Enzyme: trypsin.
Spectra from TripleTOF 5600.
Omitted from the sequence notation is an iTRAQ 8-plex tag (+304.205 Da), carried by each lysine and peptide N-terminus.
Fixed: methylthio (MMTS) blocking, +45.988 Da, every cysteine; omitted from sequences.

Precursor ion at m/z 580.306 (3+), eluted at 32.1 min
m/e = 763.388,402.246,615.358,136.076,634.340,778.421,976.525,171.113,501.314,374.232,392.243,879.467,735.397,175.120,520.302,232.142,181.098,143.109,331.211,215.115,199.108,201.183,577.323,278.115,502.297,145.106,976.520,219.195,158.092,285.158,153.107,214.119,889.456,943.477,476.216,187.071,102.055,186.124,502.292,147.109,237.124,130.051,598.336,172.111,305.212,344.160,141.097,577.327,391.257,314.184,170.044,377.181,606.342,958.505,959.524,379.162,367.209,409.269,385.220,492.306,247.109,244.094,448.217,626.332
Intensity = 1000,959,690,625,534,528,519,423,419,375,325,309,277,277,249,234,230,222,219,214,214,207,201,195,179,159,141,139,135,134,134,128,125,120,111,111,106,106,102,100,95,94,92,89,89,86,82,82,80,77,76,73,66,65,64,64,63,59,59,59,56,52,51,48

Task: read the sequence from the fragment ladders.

Neutral precursor mass: 1737.896 Da, from m/z 580.306 at charge 3+.

y series, read from the C-terminus, beginning at water plus a proton (19.018):
y1 175.120: +156.102 = R
y2 232.142: +57.022 = G
y3 331.211: +99.069 = V
y4 402.246: +71.035 = A
y5 501.314: +99.068 = V
y6 615.358: +114.044 = N
y7 778.421: +163.063 = Y
y8 879.467: +101.046 = T
y9 976.520: +97.053 = P
Step from the final y ion to the whole peptide (MH+): 762.38 = a gap of unknown composition

Reading from the N-terminal end, the b series starts at a proton (1.007):
b1 392.243: +391.236 = S with the terminal +304.21
b2 520.302: +128.059 = Q
b3 577.323: +57.021 = G
b4 634.340: +57.017 = G
b5 763.388: +129.048 = E

The matched peptide is SQGGEPTYNVAVGR, calculated mass 1737.895 Da.

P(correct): 99%
Assigned peaks:
763.388	b5
402.246	y4
615.358	y6
136.076	imm(Y)
634.340	b4
778.421	y7
171.113	internal VA
501.314	y5
392.243	b1
879.467	y8
735.397	a5
175.120	y1
520.302	b2
232.142	y2
181.098	internal PT-H2O
331.211	y3
215.115	y2-NH3
199.108	internal PT
577.323	b3
278.115	internal YN
976.520	y9
158.092	y1-NH3
285.158	internal NVA
214.119	internal NV
943.477	b7-H2O
476.216	internal PTYN
187.071	internal GE
102.055	imm(E)
186.124	internal NV-CO
502.292	b2-H2O
598.336	y6-NH3
305.212	cleaved tag
314.184	y3-NH3
377.181	internal YNV
958.505	y9-H2O
379.162	internal TYN
385.220	y4-NH3
492.306	a2
244.094	internal GGE
448.217	internal YNVA